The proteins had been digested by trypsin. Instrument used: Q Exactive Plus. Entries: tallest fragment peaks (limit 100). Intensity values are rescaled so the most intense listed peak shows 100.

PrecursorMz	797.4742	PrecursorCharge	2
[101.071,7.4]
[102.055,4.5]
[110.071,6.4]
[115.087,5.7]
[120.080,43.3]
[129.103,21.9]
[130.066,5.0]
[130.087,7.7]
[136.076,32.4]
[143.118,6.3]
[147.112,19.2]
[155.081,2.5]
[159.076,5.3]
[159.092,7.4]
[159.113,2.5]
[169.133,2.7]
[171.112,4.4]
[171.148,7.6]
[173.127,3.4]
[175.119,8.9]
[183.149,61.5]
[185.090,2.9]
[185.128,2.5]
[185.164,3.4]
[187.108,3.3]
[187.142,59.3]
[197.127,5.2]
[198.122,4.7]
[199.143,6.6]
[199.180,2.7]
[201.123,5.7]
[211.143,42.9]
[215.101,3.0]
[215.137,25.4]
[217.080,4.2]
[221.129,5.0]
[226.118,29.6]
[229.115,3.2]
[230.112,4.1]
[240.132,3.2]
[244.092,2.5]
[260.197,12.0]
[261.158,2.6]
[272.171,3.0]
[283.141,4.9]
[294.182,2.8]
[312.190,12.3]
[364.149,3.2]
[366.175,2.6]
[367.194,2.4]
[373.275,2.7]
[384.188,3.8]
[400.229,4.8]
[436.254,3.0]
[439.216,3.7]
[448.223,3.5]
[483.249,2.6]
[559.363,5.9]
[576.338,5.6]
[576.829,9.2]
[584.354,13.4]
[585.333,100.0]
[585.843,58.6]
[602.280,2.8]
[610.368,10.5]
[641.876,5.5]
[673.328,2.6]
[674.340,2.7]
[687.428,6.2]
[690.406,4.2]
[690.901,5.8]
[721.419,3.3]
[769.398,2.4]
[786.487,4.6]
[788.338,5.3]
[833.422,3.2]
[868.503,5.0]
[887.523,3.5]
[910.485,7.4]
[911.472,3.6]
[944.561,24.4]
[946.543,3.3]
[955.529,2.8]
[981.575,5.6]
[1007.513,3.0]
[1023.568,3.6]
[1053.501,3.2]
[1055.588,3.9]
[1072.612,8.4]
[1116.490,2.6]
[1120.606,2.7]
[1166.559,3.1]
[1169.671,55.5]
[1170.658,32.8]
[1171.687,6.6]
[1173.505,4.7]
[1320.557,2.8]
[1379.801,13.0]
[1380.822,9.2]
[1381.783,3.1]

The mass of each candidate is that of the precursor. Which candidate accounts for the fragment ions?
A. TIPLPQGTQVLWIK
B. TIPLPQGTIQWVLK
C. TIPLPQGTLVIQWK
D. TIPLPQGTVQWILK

D = TIPLPQGTVQWILK.

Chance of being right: 99%
Fragment annotation:
101.07 → Q immonium
129.10 → y1-18
130.09 → y1-17
147.11 → y1
159.09 → W immonium
187.14 → a2
197.13 → b2-18
215.14 → b2
260.20 → y2
283.14 → internal PQG
294.18 → b3-18
312.19 → b3
373.28 → y3
384.19 → internal PQGT
436.25 → internal PLPQ
559.36 → y4
576.34 → y10-18^2
576.83 → y10-17^2
585.33 → y10^2
641.88 → y11^2
687.43 → y5
690.41 → y12^2
690.90 → y12^2 iso1
786.49 → y6
887.52 → y7
944.56 → y8
1055.59 → y9-17
1072.61 → y9
1169.67 → y10
1379.80 → y12